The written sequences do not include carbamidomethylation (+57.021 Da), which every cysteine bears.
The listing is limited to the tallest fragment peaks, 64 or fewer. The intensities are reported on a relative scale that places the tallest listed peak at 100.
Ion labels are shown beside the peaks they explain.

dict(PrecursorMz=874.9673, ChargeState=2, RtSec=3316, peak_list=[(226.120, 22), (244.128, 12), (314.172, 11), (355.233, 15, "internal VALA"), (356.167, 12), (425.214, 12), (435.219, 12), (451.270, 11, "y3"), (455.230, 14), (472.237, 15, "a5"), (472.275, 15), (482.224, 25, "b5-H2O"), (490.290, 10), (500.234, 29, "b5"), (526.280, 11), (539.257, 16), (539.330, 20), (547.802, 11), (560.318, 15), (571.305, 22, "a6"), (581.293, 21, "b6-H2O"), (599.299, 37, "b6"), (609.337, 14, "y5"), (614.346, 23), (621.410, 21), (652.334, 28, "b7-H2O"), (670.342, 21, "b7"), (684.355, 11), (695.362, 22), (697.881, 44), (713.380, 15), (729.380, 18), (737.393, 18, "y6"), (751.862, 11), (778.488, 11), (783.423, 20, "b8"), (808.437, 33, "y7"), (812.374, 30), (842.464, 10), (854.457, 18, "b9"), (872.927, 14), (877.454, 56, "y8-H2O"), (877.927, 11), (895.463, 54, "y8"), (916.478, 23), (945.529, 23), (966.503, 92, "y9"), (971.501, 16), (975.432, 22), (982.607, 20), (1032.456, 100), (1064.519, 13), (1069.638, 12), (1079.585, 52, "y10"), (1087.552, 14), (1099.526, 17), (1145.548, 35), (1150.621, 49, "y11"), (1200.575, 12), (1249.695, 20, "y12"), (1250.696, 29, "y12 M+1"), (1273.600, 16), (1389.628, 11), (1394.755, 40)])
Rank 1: EAEGLVALASAQGTYLR
Conf.: 0.90
Modifications: none | Elemental formula: C76H125N21O26 | Monoisotopic mass: 1747.9105 Da | Matched intensity: 46% | Cleavages seen: 9 of 16 | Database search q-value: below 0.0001 | Stretches of unproven order: E1-L5, G13-T14, Y15-R17

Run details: Sample species: Arabidopsis thaliana. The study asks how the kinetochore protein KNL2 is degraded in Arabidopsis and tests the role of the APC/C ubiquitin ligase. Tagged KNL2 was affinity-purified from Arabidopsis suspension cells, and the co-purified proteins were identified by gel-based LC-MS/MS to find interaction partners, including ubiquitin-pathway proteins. Experimental condition: extract: IgG bead affinity purification, in-gel tryptic digest. The digest was prepared with trypsin. Measurements were performed with maXis as the instrument.